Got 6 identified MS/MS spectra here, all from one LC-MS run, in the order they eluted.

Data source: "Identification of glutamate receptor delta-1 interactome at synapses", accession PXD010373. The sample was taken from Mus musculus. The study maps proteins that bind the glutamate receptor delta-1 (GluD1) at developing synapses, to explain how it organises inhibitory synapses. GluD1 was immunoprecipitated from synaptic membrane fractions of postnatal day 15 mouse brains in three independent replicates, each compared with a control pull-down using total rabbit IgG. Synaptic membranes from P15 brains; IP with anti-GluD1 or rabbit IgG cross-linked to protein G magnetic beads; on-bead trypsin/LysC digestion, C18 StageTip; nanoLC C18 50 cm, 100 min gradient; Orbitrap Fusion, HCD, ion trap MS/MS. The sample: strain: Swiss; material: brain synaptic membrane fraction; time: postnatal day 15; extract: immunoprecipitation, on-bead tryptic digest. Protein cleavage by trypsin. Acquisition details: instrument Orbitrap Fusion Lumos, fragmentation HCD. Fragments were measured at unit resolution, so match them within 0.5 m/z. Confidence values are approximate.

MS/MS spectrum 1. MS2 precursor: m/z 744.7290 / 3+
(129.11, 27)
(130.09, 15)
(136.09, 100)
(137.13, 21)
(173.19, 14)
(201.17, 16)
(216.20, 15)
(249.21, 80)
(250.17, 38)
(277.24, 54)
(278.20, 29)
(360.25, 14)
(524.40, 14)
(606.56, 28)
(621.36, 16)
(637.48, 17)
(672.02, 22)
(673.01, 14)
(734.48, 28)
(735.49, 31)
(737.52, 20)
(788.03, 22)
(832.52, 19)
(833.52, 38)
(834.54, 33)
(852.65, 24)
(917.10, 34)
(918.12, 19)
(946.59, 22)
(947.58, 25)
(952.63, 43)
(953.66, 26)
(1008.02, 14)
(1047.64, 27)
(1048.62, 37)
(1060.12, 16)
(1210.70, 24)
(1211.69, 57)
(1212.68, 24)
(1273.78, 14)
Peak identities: 129.11 is y1-H2O+; 173.19 is a2+; 201.17 is b2+; 606.56 is b12-H2O++; 637.48 is y12++; 737.52 is y14++; 788.03 is y15++; 852.65 is y16++; 917.10 is y17++; 952.63 is y18++; 1060.12 is y20++; 1273.78 is y12+
Rank 1: LSQAEETTVAQAKETVLSQAK (prob. 99%)

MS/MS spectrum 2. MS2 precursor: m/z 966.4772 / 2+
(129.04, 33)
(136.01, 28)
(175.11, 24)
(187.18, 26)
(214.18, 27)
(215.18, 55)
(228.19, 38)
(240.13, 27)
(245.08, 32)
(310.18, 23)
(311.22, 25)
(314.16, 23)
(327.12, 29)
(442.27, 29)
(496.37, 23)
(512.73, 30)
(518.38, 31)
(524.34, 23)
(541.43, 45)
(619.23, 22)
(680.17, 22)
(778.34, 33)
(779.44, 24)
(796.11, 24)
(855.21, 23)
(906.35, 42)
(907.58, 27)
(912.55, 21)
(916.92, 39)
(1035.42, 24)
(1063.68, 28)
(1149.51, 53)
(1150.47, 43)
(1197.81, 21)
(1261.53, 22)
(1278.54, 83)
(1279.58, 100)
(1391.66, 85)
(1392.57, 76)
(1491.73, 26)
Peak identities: 175.11 is y1+; 187.18 is a2+; 215.18 is b2+; 310.18 is b3-H2O+; 311.22 is b3-NH3+; 442.27 is b4+; 518.38 is y4+ or y8++; 524.34 is b5-NH3+; 541.43 is b5+; 778.34 is y6+; 906.35 is y7+; 1035.42 is y8+; 1149.51 is y9+; 1150.47 is y9+ iso1; 1261.53 is y10-NH3+; 1278.54 is y10+; 1391.66 is y11+; 1392.57 is y11+ iso1
Rank 1: LTLNVIENEQMENTQR (prob. 99%)

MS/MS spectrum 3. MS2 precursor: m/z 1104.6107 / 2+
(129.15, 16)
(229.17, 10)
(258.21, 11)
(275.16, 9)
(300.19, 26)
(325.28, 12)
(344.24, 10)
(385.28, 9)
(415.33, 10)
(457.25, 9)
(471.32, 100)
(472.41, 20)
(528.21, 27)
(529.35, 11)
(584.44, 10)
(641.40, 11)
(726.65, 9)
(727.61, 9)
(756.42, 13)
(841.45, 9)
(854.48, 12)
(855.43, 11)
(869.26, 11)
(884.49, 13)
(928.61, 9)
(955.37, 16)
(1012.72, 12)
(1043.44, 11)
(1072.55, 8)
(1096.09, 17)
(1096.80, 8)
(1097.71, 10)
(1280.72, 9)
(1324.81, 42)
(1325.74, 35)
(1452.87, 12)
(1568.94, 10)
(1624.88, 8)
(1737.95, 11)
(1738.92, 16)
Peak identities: 129.15 is y1-H2O+; 258.21 is y2-NH3+; 275.16 is y2+; 300.19 is b3+; 385.28 is a4+; 471.32 is y4+; 472.41 is y4+ iso1; 528.21 is b5+; 529.35 is b5+ iso1; 584.44 is y5+; 641.40 is b6+; 756.42 is b7+; 841.45 is y7+; 884.49 is b8+; 928.61 is y8+; 955.37 is y17++; 1012.72 is y18++; 1097.71 is y10-NH3+; 1280.72 is b12+; 1324.81 is y12+; 1325.74 is y12+ iso1; 1452.87 is y13+; 1624.88 is b15+; 1737.95 is b16+
Rank 1: ALDIDLDKPLADSEKLPVQK (prob. 99%)

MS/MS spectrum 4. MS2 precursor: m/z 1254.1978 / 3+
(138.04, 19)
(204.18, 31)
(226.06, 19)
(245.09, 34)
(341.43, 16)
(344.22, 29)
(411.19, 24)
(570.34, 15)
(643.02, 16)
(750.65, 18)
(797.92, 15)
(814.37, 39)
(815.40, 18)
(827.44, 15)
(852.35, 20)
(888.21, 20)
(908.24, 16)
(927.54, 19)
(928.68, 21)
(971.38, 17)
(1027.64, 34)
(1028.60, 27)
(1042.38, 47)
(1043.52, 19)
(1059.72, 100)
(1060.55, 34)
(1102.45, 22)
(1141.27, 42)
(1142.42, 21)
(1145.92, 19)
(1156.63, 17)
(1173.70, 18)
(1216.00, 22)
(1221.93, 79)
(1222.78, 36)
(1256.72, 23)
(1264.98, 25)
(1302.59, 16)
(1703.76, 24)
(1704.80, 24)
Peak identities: 138.04 is b2-NH3+; 204.18 is y2+; 411.19 is b4+; 570.34 is y5+; 750.65 is y13++; 814.37 is y7+; 852.35 is y15++; 888.21 is y16++; 927.54 is y8+; 1042.38 is y9+; 1043.52 is y9+ iso1; 1059.72 is y19++; 1102.45 is b11+; 1173.70 is y22++; 1256.72 is y11+ or y24-H2O++; 1302.59 is b13+; 1703.76 is y15+; 1704.80 is y15+ iso1
Rank 1: GPQQDSDSDDGEALGGNPM(+15.99)VAGFQDDVDIEDQTHGK (prob. 90%)

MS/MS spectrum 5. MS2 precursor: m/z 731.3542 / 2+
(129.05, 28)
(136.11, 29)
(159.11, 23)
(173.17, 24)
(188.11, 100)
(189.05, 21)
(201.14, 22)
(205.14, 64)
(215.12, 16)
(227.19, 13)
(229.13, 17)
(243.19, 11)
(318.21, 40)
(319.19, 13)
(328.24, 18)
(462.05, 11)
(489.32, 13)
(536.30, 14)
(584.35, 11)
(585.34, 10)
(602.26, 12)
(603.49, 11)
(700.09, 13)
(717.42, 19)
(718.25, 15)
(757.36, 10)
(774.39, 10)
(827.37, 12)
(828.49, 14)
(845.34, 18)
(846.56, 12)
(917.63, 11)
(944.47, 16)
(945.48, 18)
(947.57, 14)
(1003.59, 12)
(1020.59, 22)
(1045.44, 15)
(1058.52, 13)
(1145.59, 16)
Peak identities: 136.11 is imm(Y); 159.11 is imm(W); 173.17 is a2+; 188.11 is y1-NH3+; 201.14 is b2+; 205.14 is y1+; 318.21 is y2+; 774.39 is a8+; 944.47 is y9+; 1045.44 is b11+
Rank 1: AEPGYGNLDGAVLW (prob. 90%)

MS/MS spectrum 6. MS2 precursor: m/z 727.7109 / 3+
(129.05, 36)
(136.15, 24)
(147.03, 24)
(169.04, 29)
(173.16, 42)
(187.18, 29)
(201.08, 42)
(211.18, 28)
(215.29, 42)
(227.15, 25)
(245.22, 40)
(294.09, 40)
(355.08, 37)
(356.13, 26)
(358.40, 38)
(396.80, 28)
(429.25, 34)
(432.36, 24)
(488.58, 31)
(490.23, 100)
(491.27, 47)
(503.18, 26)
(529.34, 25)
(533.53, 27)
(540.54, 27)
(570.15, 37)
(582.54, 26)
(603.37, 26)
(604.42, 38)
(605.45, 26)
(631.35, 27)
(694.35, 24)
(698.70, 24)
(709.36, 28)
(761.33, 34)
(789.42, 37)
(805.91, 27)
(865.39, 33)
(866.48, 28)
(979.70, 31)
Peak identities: 129.05 is y1-H2O+; 147.03 is y1+; 173.16 is a2+; 201.08 is b2+; 294.09 is y2+; 490.23 is y4+; 540.54 is y9++; 603.37 is y5+; 865.39 is y7+
Rank 1: VTPEEFASQITLM(+15.99)DIPVFK (prob. 90%)